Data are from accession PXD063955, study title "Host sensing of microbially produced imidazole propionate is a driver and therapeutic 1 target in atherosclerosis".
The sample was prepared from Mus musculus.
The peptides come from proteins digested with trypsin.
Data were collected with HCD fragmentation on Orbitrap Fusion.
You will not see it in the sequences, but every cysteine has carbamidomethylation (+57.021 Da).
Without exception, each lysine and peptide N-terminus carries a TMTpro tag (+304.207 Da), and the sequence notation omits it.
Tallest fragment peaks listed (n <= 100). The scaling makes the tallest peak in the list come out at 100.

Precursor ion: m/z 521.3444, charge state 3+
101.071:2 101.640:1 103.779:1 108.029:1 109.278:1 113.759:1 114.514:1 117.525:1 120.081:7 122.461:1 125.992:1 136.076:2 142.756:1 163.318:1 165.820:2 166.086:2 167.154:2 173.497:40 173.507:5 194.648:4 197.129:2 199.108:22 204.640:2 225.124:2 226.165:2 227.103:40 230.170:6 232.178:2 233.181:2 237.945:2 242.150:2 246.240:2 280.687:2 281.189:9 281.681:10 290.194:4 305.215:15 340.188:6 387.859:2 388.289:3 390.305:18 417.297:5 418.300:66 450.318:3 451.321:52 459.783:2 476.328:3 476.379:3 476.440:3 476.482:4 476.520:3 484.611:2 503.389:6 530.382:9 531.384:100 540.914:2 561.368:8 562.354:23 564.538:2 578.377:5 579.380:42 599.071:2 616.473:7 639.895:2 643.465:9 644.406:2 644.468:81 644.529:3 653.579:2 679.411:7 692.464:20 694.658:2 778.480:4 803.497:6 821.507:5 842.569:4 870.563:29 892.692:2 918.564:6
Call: IIIPEIQK [0.99]
Modified residues: only the fixed ones; Chemical formula: C61[13C]14H130N12[15N]4O18; Precursor mass error: +0.9 ppm; Matched intensity: 75%; Backbone bonds with an ion: 7 of 7; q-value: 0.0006; Source protein: Exportin-2 (Cse1l, Q9ERK4); Residues: 825-832; Species: Mus musculus; Measured neutral mass: 1561.011 Da; Order not fixed by the main ion series: none
Peak assignments:
| m/z | ion |
|---|---|
| 101.071 | imm(Q) |
| 199.108 | int. PE-CO |
| 226.165 | y(1)++ |
| 227.103 | int. PE |
| 242.150 | int. IQ |
| 281.681 | y(2)-NH3++ |
| 290.194 | y(2)++ |
| 305.215 | whole tag |
| 340.188 | int. IPE |
| 390.305 | a(1) |
| 418.300 | b(1) |
| 451.321 | y(1) |
| 459.783 | y(5)++ |
| 503.389 | a(2) |
| 531.384 | b(2) |
| 561.368 | y(2)-H2O |
| 562.354 | y(2)-NH3 |
| 579.380 | y(2) |
| 616.473 | a(3) |
| 644.468 | b(3) |
| 692.464 | y(3) |
| 803.497 | y(4)-H2O |
| 821.507 | y(4) |
| 842.569 | a(5) |
| 870.563 | b(5) |
| 918.564 | y(5) |